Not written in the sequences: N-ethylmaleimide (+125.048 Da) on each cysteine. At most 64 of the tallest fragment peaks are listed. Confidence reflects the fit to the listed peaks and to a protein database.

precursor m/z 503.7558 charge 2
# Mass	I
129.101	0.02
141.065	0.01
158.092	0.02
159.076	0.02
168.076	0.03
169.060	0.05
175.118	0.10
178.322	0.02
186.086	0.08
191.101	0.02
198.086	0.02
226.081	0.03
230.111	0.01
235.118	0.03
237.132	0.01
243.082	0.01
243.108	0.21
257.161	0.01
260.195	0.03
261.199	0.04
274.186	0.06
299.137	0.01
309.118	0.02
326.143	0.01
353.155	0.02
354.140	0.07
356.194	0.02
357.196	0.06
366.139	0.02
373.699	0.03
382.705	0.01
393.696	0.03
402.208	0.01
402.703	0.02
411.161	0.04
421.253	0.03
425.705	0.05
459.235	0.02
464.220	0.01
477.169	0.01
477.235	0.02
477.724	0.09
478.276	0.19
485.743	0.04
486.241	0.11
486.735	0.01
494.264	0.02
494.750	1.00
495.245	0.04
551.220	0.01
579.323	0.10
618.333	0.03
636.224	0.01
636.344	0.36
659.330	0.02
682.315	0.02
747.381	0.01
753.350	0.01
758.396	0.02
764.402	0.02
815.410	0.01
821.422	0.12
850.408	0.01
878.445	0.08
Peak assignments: {"175.118": "y1", "274.186": "y2", "421.253": "y3", "478.276": "y4", "579.323": "y5", "636.344": "y6", "764.402": "y7", "382.705": "y7++", "821.422": "y8", "878.445": "y9", "186.086": "b2", "243.108": "b3", "257.161": "y2-NH3", "618.333": "y6-H2O", "747.381": "y7-NH3", "373.699": "y7-H2O++", "402.208": "y8-H2O++", "402.703": "y8-NH3++", "168.076": "b2-H2O", "169.060": "b2-NH3", "226.081": "b3-NH3", "353.155": "b4-H2O", "354.140": "b4-NH3", "411.161": "b5-NH3", "158.092": "a2", "494.750": "parent-H2O++", "495.245": "parent-NH3++", "141.065": "int(GT-H2O)", "159.076": "int(GT)"}
Suggested sequence: QGGQGTGFVR (almost certain)
Chemical formula: C42H67N15O14 | Calculated monoisotopic mass: 1005.4992 Da | Matched intensity: 76% | Backbone bonds with an ion: 9 of 9 | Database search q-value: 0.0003 | Precursor neutral mass: 1005.497 Da | Order not shown by the fragments: none

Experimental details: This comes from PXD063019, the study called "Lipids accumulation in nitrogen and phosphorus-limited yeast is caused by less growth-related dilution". The study covers Yarrowia lipolytica and Rhodotorula toruloides. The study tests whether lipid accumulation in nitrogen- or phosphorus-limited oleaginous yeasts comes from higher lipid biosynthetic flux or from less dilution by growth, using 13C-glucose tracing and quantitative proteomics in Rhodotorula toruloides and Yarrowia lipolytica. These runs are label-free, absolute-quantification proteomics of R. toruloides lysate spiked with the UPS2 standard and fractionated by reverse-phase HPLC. Experimental condition: strain: IFO0880; material: cells; method: label-free data-dependent acquisition, Orbitrap Fusion Lumos. Digestion of the proteins employed trypsin. The method of fragmentation was HCD.